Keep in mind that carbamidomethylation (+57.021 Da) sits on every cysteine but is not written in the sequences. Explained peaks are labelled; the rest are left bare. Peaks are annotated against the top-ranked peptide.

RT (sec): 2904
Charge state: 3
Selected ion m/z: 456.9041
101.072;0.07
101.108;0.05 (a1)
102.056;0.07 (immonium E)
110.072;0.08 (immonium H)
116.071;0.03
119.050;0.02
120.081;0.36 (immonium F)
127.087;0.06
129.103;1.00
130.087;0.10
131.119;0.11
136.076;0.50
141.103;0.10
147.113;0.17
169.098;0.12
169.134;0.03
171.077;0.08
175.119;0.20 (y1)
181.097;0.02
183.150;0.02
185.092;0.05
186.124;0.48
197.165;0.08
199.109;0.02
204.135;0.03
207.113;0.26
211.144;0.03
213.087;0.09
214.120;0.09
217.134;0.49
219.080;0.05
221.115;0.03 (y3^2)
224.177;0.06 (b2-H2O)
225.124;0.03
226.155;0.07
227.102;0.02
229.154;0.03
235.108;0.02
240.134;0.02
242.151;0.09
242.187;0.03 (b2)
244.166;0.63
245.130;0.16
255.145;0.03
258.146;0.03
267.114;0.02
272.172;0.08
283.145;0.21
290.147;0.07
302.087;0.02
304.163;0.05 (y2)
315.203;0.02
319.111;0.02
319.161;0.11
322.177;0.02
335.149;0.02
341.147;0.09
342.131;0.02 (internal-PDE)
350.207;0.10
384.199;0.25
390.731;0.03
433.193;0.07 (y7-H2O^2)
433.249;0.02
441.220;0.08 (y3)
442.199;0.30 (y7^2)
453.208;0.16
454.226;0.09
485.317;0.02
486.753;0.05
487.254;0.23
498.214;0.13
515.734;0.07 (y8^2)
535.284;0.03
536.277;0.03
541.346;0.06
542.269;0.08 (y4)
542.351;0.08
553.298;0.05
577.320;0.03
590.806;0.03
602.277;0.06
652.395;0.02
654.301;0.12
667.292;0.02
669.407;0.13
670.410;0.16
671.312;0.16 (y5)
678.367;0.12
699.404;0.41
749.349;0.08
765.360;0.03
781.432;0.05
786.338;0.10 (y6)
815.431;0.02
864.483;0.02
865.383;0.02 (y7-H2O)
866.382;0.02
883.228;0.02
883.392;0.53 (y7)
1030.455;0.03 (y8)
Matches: {"KLPFPDETHER": 0.99}
Elemental formula: C61H93N17O19 | Precursor error: +5.2 ppm | Bond coverage: 9 of 10 | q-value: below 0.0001 | Source protein: GPI-anchor transamidase component GPAA1 (Gpaa1, Q9WTK3) | Taxon: Mus musculus | Observed mass: 1367.690 Da

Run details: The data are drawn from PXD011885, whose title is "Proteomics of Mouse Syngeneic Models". Sample from Mus musculus. Sample details: strain: A20; tumor type: B cell lymphoma; extract: membrane-enriched fraction. Proteolytic enzyme: trypsin. MS instrument: Q Exactive | fragmentation: HCD.